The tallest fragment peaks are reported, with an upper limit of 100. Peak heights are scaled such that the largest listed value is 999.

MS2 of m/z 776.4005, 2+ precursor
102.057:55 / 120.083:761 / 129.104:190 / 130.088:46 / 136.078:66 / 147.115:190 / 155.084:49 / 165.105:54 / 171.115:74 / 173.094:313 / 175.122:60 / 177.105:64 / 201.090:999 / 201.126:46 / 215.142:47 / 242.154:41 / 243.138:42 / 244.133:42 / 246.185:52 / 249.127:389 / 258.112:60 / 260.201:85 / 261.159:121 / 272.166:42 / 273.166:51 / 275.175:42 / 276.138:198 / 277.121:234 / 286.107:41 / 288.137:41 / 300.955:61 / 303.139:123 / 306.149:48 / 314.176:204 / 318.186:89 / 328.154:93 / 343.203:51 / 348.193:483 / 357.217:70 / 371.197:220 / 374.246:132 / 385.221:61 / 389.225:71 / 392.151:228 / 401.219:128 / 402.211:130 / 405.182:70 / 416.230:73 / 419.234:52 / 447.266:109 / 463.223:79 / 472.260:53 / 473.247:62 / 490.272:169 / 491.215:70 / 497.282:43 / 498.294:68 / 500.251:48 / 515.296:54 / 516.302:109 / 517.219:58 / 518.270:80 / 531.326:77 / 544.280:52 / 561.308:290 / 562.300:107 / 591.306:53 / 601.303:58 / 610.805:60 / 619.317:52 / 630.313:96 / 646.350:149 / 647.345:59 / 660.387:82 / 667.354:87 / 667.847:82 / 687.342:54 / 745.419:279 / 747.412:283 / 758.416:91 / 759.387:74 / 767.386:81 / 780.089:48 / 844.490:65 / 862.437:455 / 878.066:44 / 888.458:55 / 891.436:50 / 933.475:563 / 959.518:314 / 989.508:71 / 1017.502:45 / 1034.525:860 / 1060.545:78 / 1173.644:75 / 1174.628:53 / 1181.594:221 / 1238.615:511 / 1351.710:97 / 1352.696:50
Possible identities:
  AELGFTADSVNVSNK | 0.90
Share of listed intensity explained: 63% | Bond coverage: 12 of 14 | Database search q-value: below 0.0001 | Order not shown by the fragments: A1-E2, S9-V10
Fragment assignments:
147.115 y(1)
261.159 y(2)
348.193 y(3)
447.266 y(4)
561.308 y(5)
747.412 y(7)
862.437 y(8)
933.475 y(9)
1034.525 y(10)
1181.594 y(11)
591.306 y(11)(2+)
1238.615 y(12)
1351.710 y(13)
201.090 b(2)
314.176 b(3)
371.197 b(4)
518.270 b(5)
619.317 b(6)
129.104 y(1)-H2O
130.088 y(1)-NH3
244.133 y(2)-NH3
544.280 y(5)-NH3
1017.502 y(10)-NH3
610.805 y(12)-H2O(2+)
667.354 y(13)-H2O(2+)
667.847 y(13)-NH3(2+)
601.303 b(6)-H2O
173.094 a(2)
343.203 a(4)
490.272 a(5)
767.386 prec-H2O(2+)
171.115 internal-LG
215.142 internal-EL-CO
243.138 internal-EL
249.127 internal-FT
288.137 internal-GFT-H2O
306.149 internal-GFT
318.186 internal-LGF
419.234 internal-LGFT
102.057 immonium E
120.083 immonium F

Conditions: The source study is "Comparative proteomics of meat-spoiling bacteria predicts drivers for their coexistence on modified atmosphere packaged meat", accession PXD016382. The sample was digested using trypsin. Spectra were acquired by HCD fragmentation; the instrument was Q Exactive HF-X.